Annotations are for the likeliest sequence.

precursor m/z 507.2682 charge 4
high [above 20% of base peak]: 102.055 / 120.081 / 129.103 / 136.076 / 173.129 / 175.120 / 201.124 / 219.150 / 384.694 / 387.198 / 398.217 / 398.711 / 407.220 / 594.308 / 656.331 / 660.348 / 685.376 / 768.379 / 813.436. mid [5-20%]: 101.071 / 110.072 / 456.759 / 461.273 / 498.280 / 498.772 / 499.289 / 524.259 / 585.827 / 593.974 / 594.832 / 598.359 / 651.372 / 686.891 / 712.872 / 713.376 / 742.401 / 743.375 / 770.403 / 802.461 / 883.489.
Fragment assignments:
- y(1) +R, 175.12
- y(3) +PD, 387.20
- y(4) +H, 524.26
- y(6) +PF, 768.38
- y(6)(2+), 384.69
- y(16)(3+), 593.97
- a(2), 219.15
- imm(E), 102.06
- imm(H), 110.07
- imm(F), 120.08
- y(16)(3+) M+1, 594.31
Plausible peptides:
  FVGVGEKLDALEPFHPDR - fairly confident
Mods: none | Measured neutral mass: 2025.044 Da | Residues the ladder does not order: F1-V2, G3-E12, P13-F14, P16-D17

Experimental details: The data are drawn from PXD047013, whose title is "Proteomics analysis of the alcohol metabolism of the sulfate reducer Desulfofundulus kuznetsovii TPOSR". Species: Desulfofundulus sp. TPOSR. Sample details: strain: TPOSR (DSM 110707); genome: GCF_011393055.1; material: cells; treatment: lactate (20 mM) as electron donor; time: mid-exponential phase. Digestion protease: trypsin. MS instrument: Orbitrap Exploris 480 | fragmentation: HCD.